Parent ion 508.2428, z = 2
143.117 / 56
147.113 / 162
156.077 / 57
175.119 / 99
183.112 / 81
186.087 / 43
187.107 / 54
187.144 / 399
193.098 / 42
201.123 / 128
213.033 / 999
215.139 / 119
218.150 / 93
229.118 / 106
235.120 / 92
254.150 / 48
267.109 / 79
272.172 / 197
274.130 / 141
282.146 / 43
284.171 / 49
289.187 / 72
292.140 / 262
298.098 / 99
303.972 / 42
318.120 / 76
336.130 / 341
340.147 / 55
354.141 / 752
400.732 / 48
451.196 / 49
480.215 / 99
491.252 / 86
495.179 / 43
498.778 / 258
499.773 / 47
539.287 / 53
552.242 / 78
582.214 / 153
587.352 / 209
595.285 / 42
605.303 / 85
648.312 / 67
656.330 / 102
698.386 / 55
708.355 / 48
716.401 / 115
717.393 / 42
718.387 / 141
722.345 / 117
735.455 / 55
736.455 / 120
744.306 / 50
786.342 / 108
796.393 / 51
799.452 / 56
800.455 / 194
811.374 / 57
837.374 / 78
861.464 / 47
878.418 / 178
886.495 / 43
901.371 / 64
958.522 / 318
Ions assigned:
mz,ion
175.12,y1
272.17,y2
605.30,y5
718.39,y6
878.42,y7
298.10,b2
744.31,b6
Proposed peptide: HC(cam)IFGEPR (confidence 0.90)
Molecular formula: C44H66N14O12S | Mass error: +0.5 ppm | Share of listed intensity explained: 10% | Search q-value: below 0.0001 | Observed mass: 1014.471 Da | Order not fixed by the main ion series: F4-E6

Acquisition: This sample is of Bos taurus origin. Sample conditions: material: testes parenchyma. The proteins had been digested by trypsin. Mass spectrometer Q Exactive, fragmentation HCD.